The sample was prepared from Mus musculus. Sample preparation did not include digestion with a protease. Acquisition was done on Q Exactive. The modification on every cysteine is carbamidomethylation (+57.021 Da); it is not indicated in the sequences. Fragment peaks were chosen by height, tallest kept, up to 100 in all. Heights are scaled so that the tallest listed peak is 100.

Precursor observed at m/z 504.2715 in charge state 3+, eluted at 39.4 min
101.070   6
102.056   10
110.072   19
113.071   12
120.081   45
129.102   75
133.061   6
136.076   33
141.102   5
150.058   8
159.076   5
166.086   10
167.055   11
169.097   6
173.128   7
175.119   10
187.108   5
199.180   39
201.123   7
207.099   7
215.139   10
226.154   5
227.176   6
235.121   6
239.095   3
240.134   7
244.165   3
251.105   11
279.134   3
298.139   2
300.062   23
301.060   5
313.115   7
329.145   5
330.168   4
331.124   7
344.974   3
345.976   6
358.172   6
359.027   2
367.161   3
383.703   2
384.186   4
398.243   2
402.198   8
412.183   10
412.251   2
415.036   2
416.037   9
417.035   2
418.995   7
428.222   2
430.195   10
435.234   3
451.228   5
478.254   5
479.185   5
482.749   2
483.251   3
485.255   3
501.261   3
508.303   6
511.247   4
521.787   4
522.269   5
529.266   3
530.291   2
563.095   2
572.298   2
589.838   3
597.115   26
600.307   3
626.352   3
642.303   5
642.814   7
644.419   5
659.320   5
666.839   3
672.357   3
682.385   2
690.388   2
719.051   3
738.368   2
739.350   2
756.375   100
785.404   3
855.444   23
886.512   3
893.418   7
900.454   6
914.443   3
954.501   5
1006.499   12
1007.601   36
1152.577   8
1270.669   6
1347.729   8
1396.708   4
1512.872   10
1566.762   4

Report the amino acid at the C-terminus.
Y (tyrosine).

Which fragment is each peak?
{"y2": 279.134, "y3": 435.234, "y4": 522.269, "y5": 659.320, "y5^2": 330.168, "y6": 756.375, "y7": 855.444, "y7^2": 428.222, "y8": 954.501, "y12^2": 642.814, "b2": 227.176, "y5-NH3": 642.303, "y6-H2O": 738.368, "y6-NH3": 739.350, "y10-H2O": 1152.577, "a2": 199.180, "int(GGDT)": 331.124, "int(PHSR)": 478.254, "imm(H)": 110.072, "imm(Y)": 136.076}

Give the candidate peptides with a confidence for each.
IIGGDTVVPHSRPY
Estimated probability: 99%

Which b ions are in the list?
b2.

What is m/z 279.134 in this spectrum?
The ion observed at m/z 279.134 is y2. It represents the last 2 residues (PY), charge 1+.

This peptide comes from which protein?
Granzyme A (Gzma, P11032), residues 29 to 42.